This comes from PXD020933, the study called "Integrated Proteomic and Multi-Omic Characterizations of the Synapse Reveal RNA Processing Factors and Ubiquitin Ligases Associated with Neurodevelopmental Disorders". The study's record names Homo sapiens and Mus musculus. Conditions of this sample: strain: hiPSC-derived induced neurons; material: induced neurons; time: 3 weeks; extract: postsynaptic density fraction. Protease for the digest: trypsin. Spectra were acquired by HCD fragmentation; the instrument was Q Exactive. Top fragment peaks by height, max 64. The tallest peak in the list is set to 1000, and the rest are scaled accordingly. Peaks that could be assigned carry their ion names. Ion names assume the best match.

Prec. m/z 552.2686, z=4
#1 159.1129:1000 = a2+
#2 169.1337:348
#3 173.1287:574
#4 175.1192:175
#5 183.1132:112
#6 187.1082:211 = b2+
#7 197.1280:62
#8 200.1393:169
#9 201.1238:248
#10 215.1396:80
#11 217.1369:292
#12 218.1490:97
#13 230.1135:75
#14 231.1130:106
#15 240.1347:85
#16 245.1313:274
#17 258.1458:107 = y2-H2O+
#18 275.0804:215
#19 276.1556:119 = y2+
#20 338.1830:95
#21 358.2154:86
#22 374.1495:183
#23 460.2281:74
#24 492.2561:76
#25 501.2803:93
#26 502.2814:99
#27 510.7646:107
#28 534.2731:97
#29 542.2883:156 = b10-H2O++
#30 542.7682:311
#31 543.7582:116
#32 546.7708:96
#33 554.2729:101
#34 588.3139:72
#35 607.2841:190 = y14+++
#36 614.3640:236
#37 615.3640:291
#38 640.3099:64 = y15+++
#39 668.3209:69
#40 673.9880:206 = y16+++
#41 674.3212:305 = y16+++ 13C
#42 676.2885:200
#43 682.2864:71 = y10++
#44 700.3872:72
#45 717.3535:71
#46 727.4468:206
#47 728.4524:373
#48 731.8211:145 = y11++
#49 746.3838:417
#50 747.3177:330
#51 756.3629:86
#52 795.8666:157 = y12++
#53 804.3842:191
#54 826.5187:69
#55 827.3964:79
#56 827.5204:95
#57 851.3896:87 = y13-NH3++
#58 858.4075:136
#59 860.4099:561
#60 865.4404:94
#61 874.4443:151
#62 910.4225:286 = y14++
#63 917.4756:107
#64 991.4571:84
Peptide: SVTVTQKVEEH[+57.0215]EETFEEK - less likely
Neutral mass: 2205.045 Da